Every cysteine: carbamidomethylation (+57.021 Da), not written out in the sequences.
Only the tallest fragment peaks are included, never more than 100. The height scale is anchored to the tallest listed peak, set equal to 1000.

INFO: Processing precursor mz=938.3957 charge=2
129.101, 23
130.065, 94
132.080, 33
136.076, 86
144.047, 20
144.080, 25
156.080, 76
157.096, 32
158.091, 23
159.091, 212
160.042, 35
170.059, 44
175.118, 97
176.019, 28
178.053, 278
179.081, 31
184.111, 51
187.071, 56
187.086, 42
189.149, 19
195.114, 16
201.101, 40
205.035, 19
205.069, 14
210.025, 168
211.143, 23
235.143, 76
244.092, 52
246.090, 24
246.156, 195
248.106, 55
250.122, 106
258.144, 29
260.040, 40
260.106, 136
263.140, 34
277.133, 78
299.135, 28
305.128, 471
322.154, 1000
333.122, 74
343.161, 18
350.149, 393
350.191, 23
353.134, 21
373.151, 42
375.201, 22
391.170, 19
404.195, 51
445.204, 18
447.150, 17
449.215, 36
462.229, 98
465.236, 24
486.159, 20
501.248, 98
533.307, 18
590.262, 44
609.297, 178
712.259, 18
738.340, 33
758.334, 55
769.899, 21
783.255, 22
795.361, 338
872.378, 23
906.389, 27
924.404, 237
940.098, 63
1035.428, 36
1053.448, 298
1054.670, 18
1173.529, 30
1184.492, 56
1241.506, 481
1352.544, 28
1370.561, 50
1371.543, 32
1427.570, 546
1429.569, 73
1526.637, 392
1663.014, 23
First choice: WYVGEGMEEGEFSEAR
Match confidence: high, 99%
Close rivals: -
Theoretical neutral mass: 1874.7781 Da
Precursor error: -0.7 ppm
Bond coverage: 14 of 15
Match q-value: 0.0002
Termini: one end was not made by the enzyme
Order taken from the database: W1-Y2
Marked peaks: int(VG-CO) = 129.10 | immonium Y = 136.08 | int(VG) = 157.10 | y1-NH3 = 158.09 | immonium W = 159.09 | y1 = 175.12 | int(GE) = 187.07 | int(YV-CO) = 235.14 | int(GEG) = 244.09 | y2 = 246.16 | int(YV) = 263.14 | a2 = 322.15 | int(VGEG) = 343.16 | b2 = 350.15 | y3 = 375.20 | y4-NH3 = 445.20 | int(EGME) = 447.15 | b3 = 449.22 | y4 = 462.23 | y5 = 609.30 | y6 = 738.34 | y7 = 795.36 | y8-H2O = 906.39 | y8 = 924.40 | y9-H2O = 1035.43 | y9 = 1053.45 | y10 = 1184.49 | y11 = 1241.51 | y12-H2O = 1352.54 | y12 = 1370.56 | y13 = 1427.57 | y14 = 1526.64

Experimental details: Taxonomy: Mus musculus. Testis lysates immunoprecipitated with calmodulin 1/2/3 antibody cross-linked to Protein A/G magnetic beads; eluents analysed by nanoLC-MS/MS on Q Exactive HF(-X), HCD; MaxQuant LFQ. Proteins were digested with trypsin. Spectrometer: Q Exactive HF. Fragments with a clear isotope pattern were recalculated as singly charged ions.